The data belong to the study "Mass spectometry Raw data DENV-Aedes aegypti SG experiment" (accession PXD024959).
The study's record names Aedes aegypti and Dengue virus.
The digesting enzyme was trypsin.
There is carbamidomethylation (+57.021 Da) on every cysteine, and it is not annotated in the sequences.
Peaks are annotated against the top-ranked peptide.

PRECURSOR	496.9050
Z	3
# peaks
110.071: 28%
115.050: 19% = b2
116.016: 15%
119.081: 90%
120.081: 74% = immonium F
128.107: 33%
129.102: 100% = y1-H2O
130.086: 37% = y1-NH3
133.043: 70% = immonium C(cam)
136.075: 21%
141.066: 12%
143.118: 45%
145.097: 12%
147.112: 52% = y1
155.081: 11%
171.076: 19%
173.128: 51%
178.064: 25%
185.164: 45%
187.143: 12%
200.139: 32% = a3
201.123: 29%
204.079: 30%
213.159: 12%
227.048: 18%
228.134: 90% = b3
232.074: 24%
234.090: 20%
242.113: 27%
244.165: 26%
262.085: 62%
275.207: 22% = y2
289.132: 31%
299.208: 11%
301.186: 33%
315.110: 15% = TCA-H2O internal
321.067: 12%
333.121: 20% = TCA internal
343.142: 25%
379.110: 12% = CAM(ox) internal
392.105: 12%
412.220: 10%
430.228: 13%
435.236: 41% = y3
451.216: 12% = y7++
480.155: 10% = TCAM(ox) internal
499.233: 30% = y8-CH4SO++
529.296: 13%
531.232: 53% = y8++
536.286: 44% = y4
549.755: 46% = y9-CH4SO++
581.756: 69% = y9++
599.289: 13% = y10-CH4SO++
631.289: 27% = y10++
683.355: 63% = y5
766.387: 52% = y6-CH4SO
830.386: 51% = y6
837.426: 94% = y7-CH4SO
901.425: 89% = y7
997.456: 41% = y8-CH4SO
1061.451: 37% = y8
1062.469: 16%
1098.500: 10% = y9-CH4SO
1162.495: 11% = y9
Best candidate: GGIVTCAM(ox)FTCKK
Confidence: 0.99
Next best: none
Modifications: oxidation on M8 | Explained intensity: 61% | Bonds covered: 11 of 12 | Measured neutral mass: 1487.693 Da | Order taken from the database: none